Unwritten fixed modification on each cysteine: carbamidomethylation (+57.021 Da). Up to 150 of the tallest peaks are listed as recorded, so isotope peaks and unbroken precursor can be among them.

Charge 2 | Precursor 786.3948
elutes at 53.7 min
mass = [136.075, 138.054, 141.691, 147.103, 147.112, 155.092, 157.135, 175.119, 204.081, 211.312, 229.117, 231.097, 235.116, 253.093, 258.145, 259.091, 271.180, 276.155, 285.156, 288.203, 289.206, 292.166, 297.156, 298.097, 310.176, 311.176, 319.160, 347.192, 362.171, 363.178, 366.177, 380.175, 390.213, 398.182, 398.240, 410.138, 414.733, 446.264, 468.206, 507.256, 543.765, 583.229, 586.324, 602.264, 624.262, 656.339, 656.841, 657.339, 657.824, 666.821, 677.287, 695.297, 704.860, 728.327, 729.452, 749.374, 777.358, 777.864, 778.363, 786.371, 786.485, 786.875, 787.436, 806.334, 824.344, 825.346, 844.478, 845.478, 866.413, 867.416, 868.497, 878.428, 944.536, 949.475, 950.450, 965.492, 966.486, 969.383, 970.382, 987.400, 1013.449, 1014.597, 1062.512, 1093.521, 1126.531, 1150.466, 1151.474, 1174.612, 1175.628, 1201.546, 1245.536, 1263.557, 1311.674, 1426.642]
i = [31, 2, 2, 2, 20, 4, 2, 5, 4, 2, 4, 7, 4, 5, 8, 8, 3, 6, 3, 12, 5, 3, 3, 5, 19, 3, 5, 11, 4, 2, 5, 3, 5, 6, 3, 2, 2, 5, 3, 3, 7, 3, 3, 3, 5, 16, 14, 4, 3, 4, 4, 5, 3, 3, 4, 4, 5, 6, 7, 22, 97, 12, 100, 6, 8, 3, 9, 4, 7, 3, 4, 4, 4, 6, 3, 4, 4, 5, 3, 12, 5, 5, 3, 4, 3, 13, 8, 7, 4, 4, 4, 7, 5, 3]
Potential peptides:
#1 YPHCAVN[Deamidated]GLLVAEK (0.99)
Modified residues: deamidation on N7
Precursor error: -4.0 ppm
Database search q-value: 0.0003
From protein: ER membrane protein complex subunit 8 (EMC8, O43402)
Position in protein: 21-34
Protein's organism: Homo sapiens
Residues the ladder does not order: C4-V6, G8-L9
Fragment ions:
- Y immonium, 136.075
- y(1), 147.112
- y(2)-H2O, 258.145
- y(2), 276.155
- y(3), 347.192
- b(3)-H2O, 380.175
- b(3), 398.182
- y(4), 446.264
- y(12)^2, 656.339
- y(12)^2 iso1, 656.841
- y(12)^2 iso2, 657.339
- y(13)^2, 704.860
- b(6), 728.327
- y(7), 729.452
- y(8), 844.478
- y(8) iso1, 845.478
- b(9), 1013.449
- b(10), 1126.531
- y(11), 1174.612
- y(12), 1311.674

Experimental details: The specimen is from Homo sapiens. The sample: material: retinal pigment epithelium, organelle-enriched fraction; clinical group: early AMD (Minnesota Grading System stage 2). Digest: trypsin. Mass spectrometer: Orbitrap Fusion Lumos.